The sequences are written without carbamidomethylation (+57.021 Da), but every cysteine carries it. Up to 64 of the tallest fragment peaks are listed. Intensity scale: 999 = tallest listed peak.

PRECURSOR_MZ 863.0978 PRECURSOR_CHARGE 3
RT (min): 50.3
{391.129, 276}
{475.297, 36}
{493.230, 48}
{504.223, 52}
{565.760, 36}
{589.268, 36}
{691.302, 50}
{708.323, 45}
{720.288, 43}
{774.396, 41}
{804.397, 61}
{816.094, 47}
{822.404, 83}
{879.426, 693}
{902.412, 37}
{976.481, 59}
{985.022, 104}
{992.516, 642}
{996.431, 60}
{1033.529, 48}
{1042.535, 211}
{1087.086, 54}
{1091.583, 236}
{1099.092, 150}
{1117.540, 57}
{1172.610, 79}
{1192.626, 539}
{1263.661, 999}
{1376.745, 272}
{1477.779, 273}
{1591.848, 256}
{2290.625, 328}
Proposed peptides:
#1 DQM(ox)IDTYLNTLATVLGSMEEAKK	high
Calculated monoisotopic mass: 2586.2557 Da; Explained intensity: 85%; Bonds covered: 14 of 22; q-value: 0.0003; Stretches of unproven order: D1-Q2, Y7-L8, S17-K23
What each peak is: b3 391.129 | int(IDTY) 493.230 | b6 720.288 | y7-18 804.397 | y7 822.404 | y8 879.426 | y18^2 985.022 | y9 992.516 | b8 996.431 | y19-18^2 1033.529 | y19^2 1042.535 | y10 1091.583 | y20^2 1099.092 | y21^2 1172.610 | y11 1192.626 | y12 1263.661 | y13 1376.745 | y14 1477.779 | y15 1591.848

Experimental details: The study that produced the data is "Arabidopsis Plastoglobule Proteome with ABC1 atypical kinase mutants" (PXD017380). Sample: Arabidopsis thaliana. Sample conditions: strain: Col-0; time: 2.5 weeks growth; medium: soil, 16 hour photoperiod. Cleavage enzyme: trypsin. MS instrument: Q Exactive.